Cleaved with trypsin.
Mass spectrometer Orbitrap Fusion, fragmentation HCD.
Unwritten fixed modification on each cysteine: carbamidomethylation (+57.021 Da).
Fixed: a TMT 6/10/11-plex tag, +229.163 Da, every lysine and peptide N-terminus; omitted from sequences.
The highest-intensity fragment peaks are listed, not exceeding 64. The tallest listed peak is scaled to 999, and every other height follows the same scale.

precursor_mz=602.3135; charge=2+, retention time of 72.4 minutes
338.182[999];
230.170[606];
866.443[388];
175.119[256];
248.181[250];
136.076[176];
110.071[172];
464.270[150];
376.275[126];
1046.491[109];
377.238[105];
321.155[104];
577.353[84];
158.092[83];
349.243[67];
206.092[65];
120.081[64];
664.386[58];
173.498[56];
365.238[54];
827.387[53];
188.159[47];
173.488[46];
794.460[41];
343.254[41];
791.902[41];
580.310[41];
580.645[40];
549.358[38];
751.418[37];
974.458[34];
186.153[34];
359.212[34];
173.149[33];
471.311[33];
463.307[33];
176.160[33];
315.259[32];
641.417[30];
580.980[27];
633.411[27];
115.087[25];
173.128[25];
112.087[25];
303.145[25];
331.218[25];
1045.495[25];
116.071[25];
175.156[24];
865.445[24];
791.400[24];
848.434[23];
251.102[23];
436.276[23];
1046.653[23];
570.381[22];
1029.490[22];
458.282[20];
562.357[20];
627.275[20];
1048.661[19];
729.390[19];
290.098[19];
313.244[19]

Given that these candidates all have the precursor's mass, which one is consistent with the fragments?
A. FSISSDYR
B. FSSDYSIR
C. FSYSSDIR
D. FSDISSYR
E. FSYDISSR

Choice A, FSISSDYR. Matched b and y ions by option: 10 for A, 5 for B, 5 for C, 7 for D and 5 for E.

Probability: 99%
Identified fragments: 338.182 y2 | 230.170 whole tag | 866.443 b6 | 175.119 y1 | 136.076 Imm-Y | 464.270 b2 | 377.238 b1 | 321.155 y2-NH3 | 577.353 b3 | 158.092 y1-NH3 | 349.243 a1 | 120.081 Imm-F | 664.386 b4 | 827.387 y7 | 549.358 a3 | 751.418 b5 | 112.087 Imm-R-NH3 | 848.434 b6-H2O | 436.276 a2 | 627.275 y5 | 290.098 internal SSD